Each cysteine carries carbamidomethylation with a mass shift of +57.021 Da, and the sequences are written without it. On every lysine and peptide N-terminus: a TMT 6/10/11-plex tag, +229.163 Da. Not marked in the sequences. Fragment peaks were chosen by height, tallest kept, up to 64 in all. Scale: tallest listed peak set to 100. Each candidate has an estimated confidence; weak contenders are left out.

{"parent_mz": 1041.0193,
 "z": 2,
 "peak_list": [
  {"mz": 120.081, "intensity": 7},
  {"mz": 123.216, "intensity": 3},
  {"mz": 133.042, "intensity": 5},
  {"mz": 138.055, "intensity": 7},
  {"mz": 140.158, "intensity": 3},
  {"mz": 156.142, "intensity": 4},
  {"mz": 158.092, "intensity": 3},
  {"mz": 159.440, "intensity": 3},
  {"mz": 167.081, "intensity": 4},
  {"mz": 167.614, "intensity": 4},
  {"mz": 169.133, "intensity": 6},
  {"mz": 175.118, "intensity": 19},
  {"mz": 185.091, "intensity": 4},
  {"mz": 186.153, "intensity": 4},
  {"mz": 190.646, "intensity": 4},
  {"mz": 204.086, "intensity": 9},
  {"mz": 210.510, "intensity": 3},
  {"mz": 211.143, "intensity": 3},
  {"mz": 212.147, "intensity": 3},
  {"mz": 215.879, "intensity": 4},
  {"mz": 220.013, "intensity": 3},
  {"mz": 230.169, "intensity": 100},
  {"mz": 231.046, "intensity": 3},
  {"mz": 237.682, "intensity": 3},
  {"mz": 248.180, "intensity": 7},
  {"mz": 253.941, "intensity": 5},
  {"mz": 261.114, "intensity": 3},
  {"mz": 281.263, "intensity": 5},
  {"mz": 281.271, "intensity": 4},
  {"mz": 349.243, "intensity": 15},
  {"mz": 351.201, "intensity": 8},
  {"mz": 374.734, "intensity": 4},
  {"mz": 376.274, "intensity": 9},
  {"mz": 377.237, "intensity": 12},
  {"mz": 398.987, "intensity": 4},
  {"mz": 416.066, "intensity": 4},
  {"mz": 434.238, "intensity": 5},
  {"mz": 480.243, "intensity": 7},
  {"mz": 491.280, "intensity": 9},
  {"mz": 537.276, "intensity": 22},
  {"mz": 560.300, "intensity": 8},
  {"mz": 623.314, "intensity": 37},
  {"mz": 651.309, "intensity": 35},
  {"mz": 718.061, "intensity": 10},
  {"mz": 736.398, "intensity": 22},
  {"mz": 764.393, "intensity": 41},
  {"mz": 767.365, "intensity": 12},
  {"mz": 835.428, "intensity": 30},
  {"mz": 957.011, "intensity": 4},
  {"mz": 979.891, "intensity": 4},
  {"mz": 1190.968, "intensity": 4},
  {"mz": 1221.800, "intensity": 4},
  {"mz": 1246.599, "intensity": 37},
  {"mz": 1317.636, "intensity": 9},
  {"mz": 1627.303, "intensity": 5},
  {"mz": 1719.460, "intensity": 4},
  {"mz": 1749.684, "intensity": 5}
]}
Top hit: FNCLAPGPVETEGAFSR, 99%
Modified residues: only the fixed ones | Bond coverage: 8 of 16 | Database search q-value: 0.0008 | Precursor neutral mass: 2080.024 Da | Residues whose order the peaks leave open: P6-E10, T11-E12, G13-S16
Assignments:
ion	m/z
y1	175.118
y5	537.276
y7	767.365
y12	1246.599
y13	1317.636
b1	377.237
b2	491.280
b3	651.309
b4	764.393
b5	835.428
y1-NH3	158.092
a1	349.243
a3	623.314
a4	736.398
internal PGPV	351.201
internal PGPVE	480.243
imm(F)	120.081
imm(C(cam))	133.042
whole tag	230.169

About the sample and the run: Protein digestion was performed with trypsin. The instrument in this experiment was Q Exactive HF. Fragments with a clear isotope pattern were recalculated as singly charged ions.